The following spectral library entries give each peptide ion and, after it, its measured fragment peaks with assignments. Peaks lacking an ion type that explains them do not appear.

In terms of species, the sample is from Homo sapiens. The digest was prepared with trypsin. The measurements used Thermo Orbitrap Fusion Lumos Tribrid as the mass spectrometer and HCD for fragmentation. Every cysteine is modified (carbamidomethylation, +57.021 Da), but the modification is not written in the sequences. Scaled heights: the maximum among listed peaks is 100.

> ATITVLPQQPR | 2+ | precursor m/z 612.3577
86.096 42 imm. L/I
145.097 6 a2
155.082 4 b2-H2O
173.091 14 b2
175.118 8 y1
268.167 10 b3-H2O
272.171 9 y2
354.176 16 PQQ internal
369.213 21 b4-H2O
387.224 7 b4
468.280 13 b5-H2O
608.315 11 y5-NH3
625.341 100 y5
738.423 42 y6
837.493 31 y7
938.542 26 y8
Match probability: 99%

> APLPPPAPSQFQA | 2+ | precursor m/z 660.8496
101.071 16 imm. Q
120.081 100 imm. F
141.102 12 a2
169.097 24 b2
200.103 27 y2-H2O
201.086 23 y2-NH3
218.114 9 y2
264.171 11 b3-H2O
266.151 13 PPA internal
276.133 19 QF internal
313.150 19 PSQ internal
363.203 41 PPPA internal
379.235 9 b4
450.234 9 PPAPS internal
476.287 9 b5
644.378 37 b7
956.523 21 b10
Match probability: 99%